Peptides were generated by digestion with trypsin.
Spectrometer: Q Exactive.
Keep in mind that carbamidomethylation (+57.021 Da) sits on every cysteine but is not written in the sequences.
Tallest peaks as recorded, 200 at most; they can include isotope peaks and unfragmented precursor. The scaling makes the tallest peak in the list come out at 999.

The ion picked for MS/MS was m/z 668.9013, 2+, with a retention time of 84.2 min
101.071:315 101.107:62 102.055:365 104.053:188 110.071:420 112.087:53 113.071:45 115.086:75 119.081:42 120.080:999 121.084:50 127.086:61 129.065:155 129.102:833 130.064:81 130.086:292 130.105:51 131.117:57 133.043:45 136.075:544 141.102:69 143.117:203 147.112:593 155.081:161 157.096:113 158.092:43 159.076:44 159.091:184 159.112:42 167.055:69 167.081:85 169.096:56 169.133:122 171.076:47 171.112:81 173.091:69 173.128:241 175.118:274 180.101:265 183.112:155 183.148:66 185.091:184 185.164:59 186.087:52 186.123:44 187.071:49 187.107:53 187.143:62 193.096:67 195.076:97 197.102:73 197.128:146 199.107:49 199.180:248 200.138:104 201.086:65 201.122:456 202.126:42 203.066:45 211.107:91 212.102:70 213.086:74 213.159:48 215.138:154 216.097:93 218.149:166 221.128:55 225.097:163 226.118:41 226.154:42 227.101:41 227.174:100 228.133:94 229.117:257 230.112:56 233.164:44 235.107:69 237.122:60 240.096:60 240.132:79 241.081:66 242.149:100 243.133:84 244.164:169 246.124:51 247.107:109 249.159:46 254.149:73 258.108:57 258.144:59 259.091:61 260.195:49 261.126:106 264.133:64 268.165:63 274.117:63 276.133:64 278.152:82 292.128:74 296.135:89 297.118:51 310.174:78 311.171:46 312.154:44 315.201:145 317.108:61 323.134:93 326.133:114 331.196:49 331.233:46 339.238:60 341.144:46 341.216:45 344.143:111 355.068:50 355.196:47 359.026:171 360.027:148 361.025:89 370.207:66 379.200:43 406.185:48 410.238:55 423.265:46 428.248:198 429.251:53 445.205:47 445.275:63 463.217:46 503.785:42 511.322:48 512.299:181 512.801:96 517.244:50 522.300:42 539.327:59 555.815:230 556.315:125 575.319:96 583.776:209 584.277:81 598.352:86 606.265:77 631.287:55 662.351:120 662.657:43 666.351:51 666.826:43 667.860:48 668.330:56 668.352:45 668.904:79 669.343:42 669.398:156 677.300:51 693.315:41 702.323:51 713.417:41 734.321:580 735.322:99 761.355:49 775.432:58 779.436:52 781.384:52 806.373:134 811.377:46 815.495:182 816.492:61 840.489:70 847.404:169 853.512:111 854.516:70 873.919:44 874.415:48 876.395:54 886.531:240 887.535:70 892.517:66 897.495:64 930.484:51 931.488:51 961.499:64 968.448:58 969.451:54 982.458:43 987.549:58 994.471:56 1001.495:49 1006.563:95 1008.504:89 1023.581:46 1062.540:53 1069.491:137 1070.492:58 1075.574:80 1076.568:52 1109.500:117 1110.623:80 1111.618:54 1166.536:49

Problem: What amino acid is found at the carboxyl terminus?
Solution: Lysine (K)

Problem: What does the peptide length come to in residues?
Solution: A total of 13 residues.

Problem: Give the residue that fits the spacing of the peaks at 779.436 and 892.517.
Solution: Here the gap is 113.081, a match for leucine or isoleucine (L/I) with its residue mass of 113.084.

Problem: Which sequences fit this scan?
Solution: LISHAGSLLNLAK, probability 0.99

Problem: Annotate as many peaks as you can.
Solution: y1-H2O (129.102) | y1 (147.112) | y2-NH3 (201.122) | H immonium (110.071) | y1-NH3 (130.086) | a2 (199.180) | y9 (886.531) | y11²⁺ (555.815) | y4-NH3 (428.248) | y8 (815.495) | y10²⁺ (512.299) | y2 (218.149) | y11²⁺+i (556.315) | y2-H2O (200.138) | b2 (227.174) | y10²⁺+i (512.801) | b10 (1006.563) | int AGS (216.097) | int SHA (296.135) | y11 (1110.623) | int GSL-H2O (240.132) | y9+i (887.535) | b9 (892.517) | y4 (445.275) | K immonium (101.107) | y8+i (816.492) | int GSL (258.144) | y11+i (1111.618) | y4-NH3+i (429.251) | b8 (779.436) | b7 (666.351) | y1-H2O+i (130.105) | y10 (1023.581) | y3 (331.233) | int LLN (341.216) | b5 (522.300) | y2-NH3+i (202.126) | b10²⁺ (503.785)

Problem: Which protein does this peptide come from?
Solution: Nucleolar protein 58 (NOP58, A0A671Z2C6), residues 299 to 311.

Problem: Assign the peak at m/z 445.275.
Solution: The ion observed at m/z 445.275 is y4. It represents the last 4 residues (NLAK), charge 1+.

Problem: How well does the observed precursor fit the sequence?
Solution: The deviation from the calculated m/z of 668.9010 is +0.5 ppm.